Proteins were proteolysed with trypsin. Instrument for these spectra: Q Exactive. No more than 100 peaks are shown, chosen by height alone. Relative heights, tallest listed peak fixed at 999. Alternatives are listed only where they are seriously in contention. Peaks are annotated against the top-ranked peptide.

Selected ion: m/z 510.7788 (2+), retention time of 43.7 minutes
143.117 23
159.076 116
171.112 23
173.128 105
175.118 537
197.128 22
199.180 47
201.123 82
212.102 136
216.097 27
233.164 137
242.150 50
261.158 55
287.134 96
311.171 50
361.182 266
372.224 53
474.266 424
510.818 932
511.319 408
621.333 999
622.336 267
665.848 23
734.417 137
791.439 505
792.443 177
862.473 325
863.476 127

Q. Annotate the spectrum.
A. 175.118 y1 +R; 361.182 y3 +AD; 474.266 y4 +I; 621.333 y5 +F; 311.171 y5++; 734.417 y6 +L; 791.439 y7 +G; 862.473 y8 +A; 159.076 b2 +AS; 287.134 b4 +AG; 212.102 b3-H2O; 143.117 int GL-CO; 171.112 int GL; 216.097 int SAG; 233.164 int LF-CO; 242.150 int AGL; 261.158 int LF; 622.336 y5 M+1; 792.443 y7 M+1; 863.476 y8 M+1

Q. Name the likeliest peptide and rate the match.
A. ASAGLFIADR
Estimated confidence: high, 99%

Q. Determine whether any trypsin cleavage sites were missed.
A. No site was missed.

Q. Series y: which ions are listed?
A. y1, y3, y4, y5, y6, y7 and y8.